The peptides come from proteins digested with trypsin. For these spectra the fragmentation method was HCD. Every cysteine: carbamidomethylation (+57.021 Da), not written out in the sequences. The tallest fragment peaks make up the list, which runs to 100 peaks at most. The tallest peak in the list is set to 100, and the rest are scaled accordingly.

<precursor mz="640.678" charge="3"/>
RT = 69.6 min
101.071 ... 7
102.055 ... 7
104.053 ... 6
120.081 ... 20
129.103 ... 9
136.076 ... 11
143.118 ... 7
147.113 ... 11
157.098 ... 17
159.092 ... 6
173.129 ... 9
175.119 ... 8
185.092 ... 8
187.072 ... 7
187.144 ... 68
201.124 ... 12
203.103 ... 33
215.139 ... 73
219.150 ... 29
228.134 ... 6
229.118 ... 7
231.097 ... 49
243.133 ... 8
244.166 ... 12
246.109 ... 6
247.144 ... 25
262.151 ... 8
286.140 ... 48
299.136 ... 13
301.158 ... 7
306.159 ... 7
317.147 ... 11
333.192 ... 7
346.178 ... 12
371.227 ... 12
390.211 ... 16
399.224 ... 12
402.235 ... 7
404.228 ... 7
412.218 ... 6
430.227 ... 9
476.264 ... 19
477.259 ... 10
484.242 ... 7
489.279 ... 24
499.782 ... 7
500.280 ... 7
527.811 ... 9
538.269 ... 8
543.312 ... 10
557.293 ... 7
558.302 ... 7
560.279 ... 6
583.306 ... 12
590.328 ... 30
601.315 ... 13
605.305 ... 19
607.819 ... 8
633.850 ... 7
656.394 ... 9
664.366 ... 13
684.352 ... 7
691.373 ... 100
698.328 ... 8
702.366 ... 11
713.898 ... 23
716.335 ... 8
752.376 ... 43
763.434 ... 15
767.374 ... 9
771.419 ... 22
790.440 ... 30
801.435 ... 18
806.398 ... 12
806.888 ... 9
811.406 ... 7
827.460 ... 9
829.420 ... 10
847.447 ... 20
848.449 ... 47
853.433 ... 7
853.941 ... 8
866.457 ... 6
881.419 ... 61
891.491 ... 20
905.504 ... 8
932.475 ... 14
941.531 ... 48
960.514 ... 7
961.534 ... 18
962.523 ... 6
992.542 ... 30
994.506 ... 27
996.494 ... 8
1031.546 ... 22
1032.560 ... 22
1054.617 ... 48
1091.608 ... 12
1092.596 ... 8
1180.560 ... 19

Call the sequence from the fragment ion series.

Precursor (3+) at m/z 640.678: neutral mass 1919.012 Da.

With water plus a proton (19.018) as the starting point, the y ladder from the C-terminus reads:
y1 175.119: +156.101 = R
y2 262.151: +87.032 = S
y3 390.211: +128.060 = Q
y4 489.279: +99.068 = V
y5 590.328: +101.049 = T
y6 691.373: +101.045 = T
y7 790.440: +99.067 = V
y8 891.491: +101.051 = T
y9 992.542: +101.051 = T
y10 1091.608: +99.066 = V
From the final y ion to the whole peptide (MH+): 828.41 = unidentified residues

The b-ion series, read from the N-terminus, with a start of 1.007 (one proton):
b2 215.139: +214.132 = a gap that may be L/I + T (this step gives no order)
b3 346.178: +131.039 = M
b 716.335: +370.157 = unidentified residues
b 829.420: +113.085 = L/I

That gives {214.132}M{370.157}LVTTVTTVQSR; these steps do not settle the rest. L = Leu or Ile.

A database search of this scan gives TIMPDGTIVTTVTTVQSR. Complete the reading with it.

Gap 214.132 -> TI (214.132)
Gap 370.157 -> PDGT (370.149)
The whole peptide comes to 1919.003 Da, against 1919.012 measured.

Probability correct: 99%
Identified fragments: 175.119 y1 | 262.151 y2 | 390.211 y3 | 489.279 y4 | 590.328 y5 | 691.373 y6 | 790.440 y7 | 891.491 y8 | 992.542 y9 | 1091.608 y10 | 215.139 b2 | 346.178 b3 | 716.335 b7 | 829.420 b8 | 811.406 b8-18 | 187.144 a2 | 960.514 precursor^2 | 371.227 GTIV internal | 430.227 TTVQ internal | 484.242 PDGTI internal | 583.306 PDGTIV internal | 101.071 immonium Q | 104.053 immonium M